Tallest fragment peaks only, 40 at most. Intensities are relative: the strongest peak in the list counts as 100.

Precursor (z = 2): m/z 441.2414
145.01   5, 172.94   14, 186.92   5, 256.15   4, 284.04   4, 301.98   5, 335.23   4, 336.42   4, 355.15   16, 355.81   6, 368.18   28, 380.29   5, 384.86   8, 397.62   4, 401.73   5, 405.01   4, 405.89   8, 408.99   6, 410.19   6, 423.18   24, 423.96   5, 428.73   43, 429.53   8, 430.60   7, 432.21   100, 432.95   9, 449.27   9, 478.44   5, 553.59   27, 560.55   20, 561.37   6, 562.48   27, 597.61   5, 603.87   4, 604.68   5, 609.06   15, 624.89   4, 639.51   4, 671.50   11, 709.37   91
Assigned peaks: a2 (145.01), b2 (172.94), y3 (335.23), y6 2+ (355.15), y7 2+ (405.89), precursor-H2O 2+ (432.21), y4 (449.27), y5 (562.48), y6 (709.37)
Putative peptide: ATFLNTSK
Match confidence: near certain, 99%
Molecular formula: C39H64N10O13 | Calculated mass: 880.4654 Da | Matched intensity: 48% | Bond coverage: 5 of 7 | Order not shown by the fragments: T6-K8

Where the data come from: Experimental condition: organism: Thraustochytrium sp; strain: ATCC 26185; material: cells; treatment: NaCl 0 g/L. Digestion: trypsin. Precursor fragmentation: CID. Fragment masses are of low resolution, good to about 0.5 m/z.